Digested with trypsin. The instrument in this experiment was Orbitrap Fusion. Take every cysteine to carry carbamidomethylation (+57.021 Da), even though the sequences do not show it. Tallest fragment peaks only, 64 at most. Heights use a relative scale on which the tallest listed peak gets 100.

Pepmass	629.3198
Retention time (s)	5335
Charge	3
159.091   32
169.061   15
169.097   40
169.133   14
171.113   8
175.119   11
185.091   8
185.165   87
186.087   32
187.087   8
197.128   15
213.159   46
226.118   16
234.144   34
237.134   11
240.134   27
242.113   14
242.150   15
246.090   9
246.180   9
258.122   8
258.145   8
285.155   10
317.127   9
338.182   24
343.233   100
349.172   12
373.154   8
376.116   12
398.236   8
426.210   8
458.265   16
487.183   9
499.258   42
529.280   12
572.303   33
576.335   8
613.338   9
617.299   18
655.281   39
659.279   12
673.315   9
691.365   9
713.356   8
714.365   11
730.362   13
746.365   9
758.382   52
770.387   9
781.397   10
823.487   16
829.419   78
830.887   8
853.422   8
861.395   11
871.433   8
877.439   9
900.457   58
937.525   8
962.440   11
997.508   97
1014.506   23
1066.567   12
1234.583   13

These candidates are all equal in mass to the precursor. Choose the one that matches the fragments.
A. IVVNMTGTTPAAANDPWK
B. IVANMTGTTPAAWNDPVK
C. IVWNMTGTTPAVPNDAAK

Option B: IVANMTGTTPAAWNDPVK. For the b and y ions, the match counts are 2 for A, 12 for B and 2 for C.

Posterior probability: 0.99
Peak labels: 159.091 is imm(W), 169.097 is internal PA, 169.133 is internal PV-28, 171.113 is internal VA, 185.165 is a2, 186.087 is internal AN, 197.128 is internal PV, 213.159 is b2, 240.134 is internal PAA, 246.090 is internal NM, 246.180 is y2, 258.122 is internal AW, 285.155 is internal VAN, 317.127 is internal ANM, 343.233 is y3, 398.236 is b4, 426.210 is internal PAAW, 458.265 is y4, 499.258 is y9(2+), 529.280 is b5, 572.303 is y5, 655.281 is internal PAAWND, 758.382 is y6, 770.387 is b8-18, 829.419 is y7, 871.433 is b9-18, 900.457 is y8, 997.508 is y9